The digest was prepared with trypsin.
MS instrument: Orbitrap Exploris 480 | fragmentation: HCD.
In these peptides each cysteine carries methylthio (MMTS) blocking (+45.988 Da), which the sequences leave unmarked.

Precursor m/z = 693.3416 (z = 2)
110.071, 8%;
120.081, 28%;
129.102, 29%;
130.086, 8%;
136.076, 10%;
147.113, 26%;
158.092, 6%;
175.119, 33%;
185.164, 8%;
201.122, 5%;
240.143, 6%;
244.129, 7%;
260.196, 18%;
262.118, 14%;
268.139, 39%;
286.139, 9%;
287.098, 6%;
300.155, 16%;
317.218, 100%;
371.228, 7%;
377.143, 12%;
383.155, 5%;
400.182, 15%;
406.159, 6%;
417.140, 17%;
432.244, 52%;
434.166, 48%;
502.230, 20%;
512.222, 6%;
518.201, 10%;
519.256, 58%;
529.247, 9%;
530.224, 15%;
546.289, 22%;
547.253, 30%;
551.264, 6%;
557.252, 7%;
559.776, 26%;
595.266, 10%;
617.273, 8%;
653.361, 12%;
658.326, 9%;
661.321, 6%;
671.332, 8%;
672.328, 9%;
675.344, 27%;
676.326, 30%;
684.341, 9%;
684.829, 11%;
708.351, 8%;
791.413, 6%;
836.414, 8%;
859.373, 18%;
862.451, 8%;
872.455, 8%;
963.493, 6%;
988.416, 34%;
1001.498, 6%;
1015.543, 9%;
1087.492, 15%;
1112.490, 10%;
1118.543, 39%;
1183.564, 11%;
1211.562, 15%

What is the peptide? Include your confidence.
1. (pyro)-QRPGQQIATCVR | 0.99

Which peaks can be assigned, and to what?
y10 at 1118.543, b2 at 268.139, y1 at 175.119, y10++ at 559.776, b11 at 1211.562, precursor-NH3++ at 684.829, a11 at 1183.564, b10 at 1112.490, y5 at 595.266, precursor-H2O++ at 684.341, b8 at 862.451, y6 at 708.351, y7 at 836.414, y10-NH3++ at 551.264, y3-NH3 at 406.159, b9 at 963.493, a2 at 240.143, b7 at 791.413, y1-NH3 at 158.092

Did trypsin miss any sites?
No.